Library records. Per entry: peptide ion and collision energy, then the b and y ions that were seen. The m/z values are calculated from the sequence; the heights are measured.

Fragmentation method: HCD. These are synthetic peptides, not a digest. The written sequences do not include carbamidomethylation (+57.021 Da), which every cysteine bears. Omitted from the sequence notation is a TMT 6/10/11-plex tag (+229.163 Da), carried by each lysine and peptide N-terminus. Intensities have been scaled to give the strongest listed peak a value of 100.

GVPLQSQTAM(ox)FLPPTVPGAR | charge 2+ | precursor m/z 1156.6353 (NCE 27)
175.119; 8.3 y1
287.192; 4.2 b1
386.260; 75.0 b2
400.230; 45.8 y4
596.397; 8.3 b4
697.399; 8.3 y7
724.456; 12.5 b5
794.452; 100.0 y8
907.536; 8.3 y9
939.546; 4.2 b7
964.009; 12.5 y18++
1054.604; 4.2 y10
1111.631; 8.3 b9
1405.735; 4.2 b11
1518.819; 20.8 b12

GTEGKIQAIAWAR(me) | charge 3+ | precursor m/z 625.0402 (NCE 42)
189.135; 100.0 y1
260.172; 9.0 y2
287.192; 13.0 b1
388.239; 11.0 b2
446.251; 8.0 y3
466.284; 36.0 b5++
517.288; 34.0 y4
522.826; 14.0 b6++
574.303; 8.0 b4
586.856; 54.0 b7++
622.374; 60.0 b8++
630.372; 11.0 y5
678.919; 42.0 y10++
701.409; 15.0 y6
714.435; 26.0 b10++
807.474; 5.0 b11++
829.468; 21.0 y7
942.552; 7.0 y8

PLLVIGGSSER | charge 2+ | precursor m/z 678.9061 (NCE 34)
175.119; 100.0 y1
304.162; 6.0 y2
327.223; 5.0 b1
391.194; 5.0 y3
440.307; 73.0 b2
478.226; 3.0 y4
535.247; 9.0 y5
553.391; 83.0 b3
592.269; 37.0 y6
652.460; 85.0 b4
705.353; 44.0 y7
765.544; 32.0 b5
804.421; 40.0 y8
822.565; 11.0 b6
879.586; 9.0 b7
917.505; 26.0 y9
966.619; 7.0 b8
1030.589; 11.0 y10
1053.651; 4.0 b9
1182.693; 14.0 b10

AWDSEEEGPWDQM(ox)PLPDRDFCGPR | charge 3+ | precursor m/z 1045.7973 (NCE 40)
175.119; 33.0 y1
272.172; 13.0 y2
301.207; 65.0 b1
329.193; 16.0 y3
454.214; 34.0 y7++
487.287; 26.0 b2
489.224; 12.0 y4
560.254; 7.0 y9++
602.314; 98.0 b3
636.292; 100.0 y5
665.322; 19.0 y11++
689.346; 23.0 b4
751.319; 22.0 y6
818.388; 51.0 b5
907.420; 8.0 y7
947.431; 57.0 b6
1076.473; 47.0 b7
1133.495; 47.0 b8
1531.654; 12.0 b11